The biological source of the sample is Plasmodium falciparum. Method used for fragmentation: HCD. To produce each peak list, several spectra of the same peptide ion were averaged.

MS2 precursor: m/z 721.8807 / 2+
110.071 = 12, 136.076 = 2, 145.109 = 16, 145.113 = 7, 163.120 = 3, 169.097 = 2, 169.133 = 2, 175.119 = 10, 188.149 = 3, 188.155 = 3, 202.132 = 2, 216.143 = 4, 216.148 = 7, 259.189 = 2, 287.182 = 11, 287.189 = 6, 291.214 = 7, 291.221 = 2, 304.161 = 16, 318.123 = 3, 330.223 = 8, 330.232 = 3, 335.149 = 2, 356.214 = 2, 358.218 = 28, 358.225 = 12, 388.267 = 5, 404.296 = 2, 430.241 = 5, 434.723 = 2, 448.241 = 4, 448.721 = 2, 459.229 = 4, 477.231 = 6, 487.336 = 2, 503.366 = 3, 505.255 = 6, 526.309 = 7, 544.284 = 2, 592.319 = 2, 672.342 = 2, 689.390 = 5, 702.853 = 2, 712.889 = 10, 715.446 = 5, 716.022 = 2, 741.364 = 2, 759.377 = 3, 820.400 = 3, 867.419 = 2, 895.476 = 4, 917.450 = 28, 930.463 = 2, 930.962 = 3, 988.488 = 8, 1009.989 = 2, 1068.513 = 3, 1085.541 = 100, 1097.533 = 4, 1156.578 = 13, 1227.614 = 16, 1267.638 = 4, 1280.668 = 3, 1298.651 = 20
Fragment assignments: 175.119 -> y1; 335.149 -> y2; 505.255 -> y4; 820.400 -> y7; 917.450 -> y8; 459.229 -> y8^2+; 988.488 -> y9; 1085.541 -> y10; 1156.578 -> y11; 1227.614 -> y12; 216.148 -> b1; 287.182 -> b2; 358.218 -> b3; 526.309 -> b5; 318.123 -> y2-NH3; 1068.513 -> y10-NH3; 188.149 -> a1; 259.189 -> a2; 330.223 -> a3; 169.097 -> internal-AP; 145.109 -> intact tag
ID: [+144.1021]-AAAPAPVSEAVC[+57.0215]R [near certain, 99%]
Modifications: an iTRAQ 4-plex tag on the N-terminus and carbamidomethylation on C12 | Calculated monoisotopic mass: 1441.7469 Da | Share of listed intensity explained: 59%